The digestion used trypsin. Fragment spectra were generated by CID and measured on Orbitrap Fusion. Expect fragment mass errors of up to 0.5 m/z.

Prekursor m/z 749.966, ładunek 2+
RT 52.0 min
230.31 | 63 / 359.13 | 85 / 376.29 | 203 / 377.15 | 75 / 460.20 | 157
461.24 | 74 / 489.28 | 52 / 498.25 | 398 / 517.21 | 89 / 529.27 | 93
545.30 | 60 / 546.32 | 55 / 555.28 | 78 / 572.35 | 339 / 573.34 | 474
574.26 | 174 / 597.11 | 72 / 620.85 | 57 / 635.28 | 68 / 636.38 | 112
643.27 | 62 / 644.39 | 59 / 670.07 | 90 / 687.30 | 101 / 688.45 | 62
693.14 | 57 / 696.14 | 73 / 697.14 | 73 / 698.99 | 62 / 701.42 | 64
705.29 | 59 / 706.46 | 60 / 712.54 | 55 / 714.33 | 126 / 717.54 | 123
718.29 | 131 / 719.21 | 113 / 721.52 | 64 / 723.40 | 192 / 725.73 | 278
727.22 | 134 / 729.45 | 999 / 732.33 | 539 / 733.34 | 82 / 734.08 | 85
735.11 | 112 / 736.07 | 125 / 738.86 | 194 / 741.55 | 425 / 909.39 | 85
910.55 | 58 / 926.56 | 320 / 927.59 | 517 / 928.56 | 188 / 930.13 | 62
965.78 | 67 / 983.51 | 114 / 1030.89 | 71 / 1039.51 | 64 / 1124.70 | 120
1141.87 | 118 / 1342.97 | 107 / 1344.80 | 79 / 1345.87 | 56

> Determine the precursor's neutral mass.
1497.917 Da, obtained as 2 × (m/z − 1.00728).

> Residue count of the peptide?
A total of 9 residues.

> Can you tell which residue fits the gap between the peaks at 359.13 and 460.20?
With a residue mass of 101.05, threonine (T) matches the gap of 101.07.

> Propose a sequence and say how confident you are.
1) (+229.16)-ETLPSK(+42.01)PVK(+229.16) [0.99]

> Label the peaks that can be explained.
729.45 a5, 927.59 b6, 573.34 b3, 572.35 y3, 926.56 y6, 376.29 y1, 928.56 b6 iso1, 574.26 b3 iso1, 460.20 b2, 359.13 b1, 555.28 b3-H2O, 377.15 y1 iso1, 545.30 a3

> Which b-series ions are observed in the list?
b1, b2, b3 and b6.